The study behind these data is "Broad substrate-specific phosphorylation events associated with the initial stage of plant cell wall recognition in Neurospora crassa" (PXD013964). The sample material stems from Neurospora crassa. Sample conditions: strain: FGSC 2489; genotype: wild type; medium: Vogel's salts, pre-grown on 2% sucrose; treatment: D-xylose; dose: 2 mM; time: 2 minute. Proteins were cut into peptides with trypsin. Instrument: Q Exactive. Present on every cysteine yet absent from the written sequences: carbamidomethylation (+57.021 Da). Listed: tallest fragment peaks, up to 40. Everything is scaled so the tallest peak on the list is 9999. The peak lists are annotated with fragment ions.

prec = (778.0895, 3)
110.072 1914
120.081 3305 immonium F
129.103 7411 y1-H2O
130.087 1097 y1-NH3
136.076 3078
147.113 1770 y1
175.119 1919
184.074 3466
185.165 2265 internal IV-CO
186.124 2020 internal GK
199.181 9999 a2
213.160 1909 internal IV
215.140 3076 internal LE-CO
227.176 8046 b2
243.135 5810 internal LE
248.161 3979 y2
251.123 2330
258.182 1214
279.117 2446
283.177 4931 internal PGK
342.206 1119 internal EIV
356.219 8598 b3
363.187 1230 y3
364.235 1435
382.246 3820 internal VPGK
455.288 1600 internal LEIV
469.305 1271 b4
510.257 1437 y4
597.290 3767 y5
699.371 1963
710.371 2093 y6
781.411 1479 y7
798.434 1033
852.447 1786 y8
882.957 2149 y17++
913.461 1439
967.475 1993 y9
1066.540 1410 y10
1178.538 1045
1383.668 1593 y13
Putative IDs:
  ILEIVPGKVSTEVDAALSFDTK - 99%
Molecular formula: C105H174N24O35; Monoisotopic mass: 2331.2573 Da; Error: -4.6 ppm; Intensity explained: 80%; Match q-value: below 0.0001; From protein: Transaldolase (NCU02136, Q7SE40); Residues: 86-107